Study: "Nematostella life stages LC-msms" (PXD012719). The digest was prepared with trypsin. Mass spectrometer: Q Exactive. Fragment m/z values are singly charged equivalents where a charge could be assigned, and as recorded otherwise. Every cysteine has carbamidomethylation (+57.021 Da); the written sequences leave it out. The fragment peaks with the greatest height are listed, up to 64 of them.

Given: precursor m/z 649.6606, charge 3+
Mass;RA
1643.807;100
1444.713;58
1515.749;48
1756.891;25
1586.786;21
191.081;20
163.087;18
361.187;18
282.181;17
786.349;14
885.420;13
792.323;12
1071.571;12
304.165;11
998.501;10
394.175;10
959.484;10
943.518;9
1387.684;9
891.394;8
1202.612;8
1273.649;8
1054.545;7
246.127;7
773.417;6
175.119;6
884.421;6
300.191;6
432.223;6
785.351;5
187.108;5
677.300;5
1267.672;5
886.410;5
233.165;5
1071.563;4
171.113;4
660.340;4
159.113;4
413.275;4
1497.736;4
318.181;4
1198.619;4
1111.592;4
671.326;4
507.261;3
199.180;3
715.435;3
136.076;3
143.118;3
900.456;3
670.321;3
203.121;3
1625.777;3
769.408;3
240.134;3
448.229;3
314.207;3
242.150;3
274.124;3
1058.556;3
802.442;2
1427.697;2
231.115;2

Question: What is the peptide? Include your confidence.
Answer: [Carbamyl]-FLGAAGNAMPTSCVPVRR (good, 85%)

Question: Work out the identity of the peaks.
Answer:
175.119: y1
1071.571: y9
1202.612: y10
1273.649: y11
1387.684: y12
1444.713: y13
1515.749: y14
1586.786: y15
1643.807: y16
1756.891: y17
191.081: b1
304.165: b2
361.187: b3
432.223: b4
769.408: y6-NH3
1054.545: y9-NH3
1427.697: y13-NH3
1497.736: y14-H2O
163.087: a1
143.118: int LG-CO
171.113: int LG
242.150: int LGA